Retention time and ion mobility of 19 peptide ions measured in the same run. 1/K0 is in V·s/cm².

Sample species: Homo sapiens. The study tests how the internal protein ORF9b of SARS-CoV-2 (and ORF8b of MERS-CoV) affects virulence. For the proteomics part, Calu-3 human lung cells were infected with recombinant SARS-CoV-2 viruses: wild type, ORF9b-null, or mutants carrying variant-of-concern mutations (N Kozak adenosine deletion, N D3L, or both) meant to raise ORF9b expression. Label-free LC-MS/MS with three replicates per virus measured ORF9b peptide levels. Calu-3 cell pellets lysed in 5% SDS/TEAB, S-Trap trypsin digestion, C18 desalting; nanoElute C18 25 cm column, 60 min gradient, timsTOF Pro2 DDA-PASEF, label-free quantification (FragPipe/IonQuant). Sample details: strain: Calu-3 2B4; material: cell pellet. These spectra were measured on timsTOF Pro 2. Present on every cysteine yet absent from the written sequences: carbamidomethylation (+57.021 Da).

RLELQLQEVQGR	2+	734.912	29.1	0.994
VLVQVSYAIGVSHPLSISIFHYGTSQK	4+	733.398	46.9	1.015
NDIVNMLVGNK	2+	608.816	41.4	0.902
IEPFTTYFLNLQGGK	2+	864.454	50.0	1.093
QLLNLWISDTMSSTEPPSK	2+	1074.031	49.0	1.224
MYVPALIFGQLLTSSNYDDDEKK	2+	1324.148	53.6	1.463
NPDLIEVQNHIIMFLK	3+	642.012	49.5	0.920
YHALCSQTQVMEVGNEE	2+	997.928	30.8	1.126
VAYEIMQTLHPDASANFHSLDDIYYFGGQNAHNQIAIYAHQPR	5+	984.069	46.0	1.146
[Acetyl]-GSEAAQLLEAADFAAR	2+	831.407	52.8	1.152
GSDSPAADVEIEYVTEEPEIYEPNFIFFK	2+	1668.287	55.1	1.515
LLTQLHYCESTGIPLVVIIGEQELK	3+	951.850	51.8	1.241
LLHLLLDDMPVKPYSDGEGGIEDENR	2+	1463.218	44.4	1.420
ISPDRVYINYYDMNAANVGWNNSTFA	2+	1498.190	48.7	1.427
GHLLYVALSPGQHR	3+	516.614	26.0	0.827
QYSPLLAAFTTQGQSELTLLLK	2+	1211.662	56.4	1.349
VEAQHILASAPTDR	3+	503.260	23.0	0.750
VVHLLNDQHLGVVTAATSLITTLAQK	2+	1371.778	51.3	1.440
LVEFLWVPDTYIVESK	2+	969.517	53.4	1.173